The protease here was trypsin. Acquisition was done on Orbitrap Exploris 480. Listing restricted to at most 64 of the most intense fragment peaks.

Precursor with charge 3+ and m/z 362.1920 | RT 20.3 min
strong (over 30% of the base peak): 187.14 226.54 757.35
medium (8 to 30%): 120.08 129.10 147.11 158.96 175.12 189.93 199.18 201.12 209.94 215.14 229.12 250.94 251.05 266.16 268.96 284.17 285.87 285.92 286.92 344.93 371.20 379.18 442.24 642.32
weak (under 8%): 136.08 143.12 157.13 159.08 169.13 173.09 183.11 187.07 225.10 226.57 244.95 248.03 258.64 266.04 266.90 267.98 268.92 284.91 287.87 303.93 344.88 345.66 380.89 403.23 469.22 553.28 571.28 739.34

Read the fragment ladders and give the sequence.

Precursor record: m/z 362.1920 | charge 3+ | neutral mass 1083.554 Da.

The y ladder begins at 19.018 (water plus a proton) and is read from the C-terminus:
y1 147.11: +128.09 = K
y2 284.17: +137.06 = H
y3 371.20: +87.03 = S
y4 442.24: +71.04 = A
y5 571.28: +129.04 = E
y6 642.32: +71.04 = A
y7 757.35: +115.03 = D
Remaining mass between the last y ion and MH+: 327.21 = an open gap

Together the steps give [327.21]DAEASHK, with each open stretch written as its mass.

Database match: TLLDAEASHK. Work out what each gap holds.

327.21: TLL, 327.216 by calculation
Its calculated mass is 1083.556 Da, and the precursor gives 1083.554.

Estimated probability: 99%
Marked peaks:
129.10	y1-H2O
147.11	y1
187.14	a2
215.14	b2
266.16	y2-H2O
284.17	y2
371.20	y3
379.18	y7^2+
442.24	y4
553.28	y5-H2O
571.28	y5
642.32	y6
739.34	y7-H2O
757.35	y7